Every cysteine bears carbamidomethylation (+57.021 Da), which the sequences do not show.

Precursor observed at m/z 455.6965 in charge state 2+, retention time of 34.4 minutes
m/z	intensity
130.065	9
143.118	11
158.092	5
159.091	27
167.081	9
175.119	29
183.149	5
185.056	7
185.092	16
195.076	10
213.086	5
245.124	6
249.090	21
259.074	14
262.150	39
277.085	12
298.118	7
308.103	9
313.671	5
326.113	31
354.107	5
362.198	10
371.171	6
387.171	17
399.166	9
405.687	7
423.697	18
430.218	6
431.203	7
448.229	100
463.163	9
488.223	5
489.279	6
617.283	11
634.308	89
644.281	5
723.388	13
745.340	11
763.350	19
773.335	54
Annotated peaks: 175.12 (y1), 262.15 (y2), 448.23 (y3), 634.31 (y4), 763.35 (y5), 277.09 (b2), 463.16 (b3), 158.09 (y1-NH3), 245.12 (y2-NH3), 430.22 (y3-H2O), 431.20 (y3-NH3), 617.28 (y4-NH3), 745.34 (y5-H2O), 213.09 (b2-CH4SO), 259.07 (b2-H2O), 399.17 (b3-CH4SO), 249.09 (a2), 423.70 (precursor-CH4SO²⁺), 159.09 (immonium W)
Suggested sequence: M(+15.99)EWWSR
Conf.: 0.99
Other candidates: n/a
Modified residues: oxidation on M1
Elemental formula: C41H55N11O11S
Calculated monoisotopic mass: 909.3803 Da
Mass error: -2.1 ppm
Bond coverage: 5 of 5
Protein: Nuclear migration protein nudC (NUDC, Q9Y266)
Measured neutral mass: 909.378 Da
Stretches of unproven order: none

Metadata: The sample was taken from Homo sapiens. The peptides come from proteins digested with trypsin. How were the ions fragmented? By HCD.